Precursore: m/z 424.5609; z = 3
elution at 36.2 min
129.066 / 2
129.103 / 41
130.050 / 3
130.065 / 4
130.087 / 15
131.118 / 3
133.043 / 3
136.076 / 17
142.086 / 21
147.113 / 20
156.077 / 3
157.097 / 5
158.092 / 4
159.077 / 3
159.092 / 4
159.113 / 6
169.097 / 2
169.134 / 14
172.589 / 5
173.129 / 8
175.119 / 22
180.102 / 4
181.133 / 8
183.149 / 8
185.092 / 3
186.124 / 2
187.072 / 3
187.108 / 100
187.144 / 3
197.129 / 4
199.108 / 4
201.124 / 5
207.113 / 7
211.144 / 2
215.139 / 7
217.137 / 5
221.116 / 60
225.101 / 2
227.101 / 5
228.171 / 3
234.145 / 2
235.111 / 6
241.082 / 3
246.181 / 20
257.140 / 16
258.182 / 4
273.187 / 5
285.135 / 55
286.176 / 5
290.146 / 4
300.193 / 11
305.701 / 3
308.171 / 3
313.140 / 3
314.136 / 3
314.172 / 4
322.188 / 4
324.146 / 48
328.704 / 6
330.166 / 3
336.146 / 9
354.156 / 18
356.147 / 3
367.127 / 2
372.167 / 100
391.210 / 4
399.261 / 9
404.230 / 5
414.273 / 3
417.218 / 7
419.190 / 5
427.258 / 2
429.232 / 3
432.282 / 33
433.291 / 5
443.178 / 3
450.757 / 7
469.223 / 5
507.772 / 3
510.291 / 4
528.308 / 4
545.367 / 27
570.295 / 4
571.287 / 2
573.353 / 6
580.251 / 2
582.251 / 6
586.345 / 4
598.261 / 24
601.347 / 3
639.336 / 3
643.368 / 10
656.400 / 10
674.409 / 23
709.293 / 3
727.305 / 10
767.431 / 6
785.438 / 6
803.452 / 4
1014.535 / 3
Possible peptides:
* HFSPEELK(cm)VK | more likely than not
Neutral mass: 1270.661 Da
Fragment ions:
y(1)-H2O: 129.103
y(1)-NH3: 130.087
y(1): 147.113
SP-CO internal: 157.097
SP internal: 185.092
PE-CO internal: 199.108
PE internal: 227.101
y(2)-H2O: 228.171
b(4)(2+): 235.111
y(2): 246.181
a(2): 257.140
K(cm)V-CO internal: 258.182
y(4)(2+): 273.187
b(2): 285.135
K(cm)V internal: 286.176
LK(cm) internal: 300.193
SPE internal: 314.136
y(5)-H2O(2+): 328.704
b(3)-H2O: 354.156
PEE internal: 356.147
b(3): 372.167
LK(cm)V internal: 399.261
y(3)-H2O: 414.273
ELK(cm) internal: 429.232
y(3): 432.282
SPEE internal: 443.178
y(7)(2+): 450.757
b(4): 469.223
y(4): 545.367
b(5)-H2O: 580.251
b(5): 598.261
y(5)-H2O: 656.400
y(5): 674.409
b(6)-H2O: 709.293
b(6): 727.305
y(6)-H2O: 785.438
y(6): 803.452

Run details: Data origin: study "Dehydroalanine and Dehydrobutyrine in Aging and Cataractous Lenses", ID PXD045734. Species of origin: Homo sapiens. Sample details: material: lens fiber cells; extract: urea-soluble fraction; lens region: inner nucleus. Digest: trypsin. Instrument = Q Exactive; fragmentation = HCD.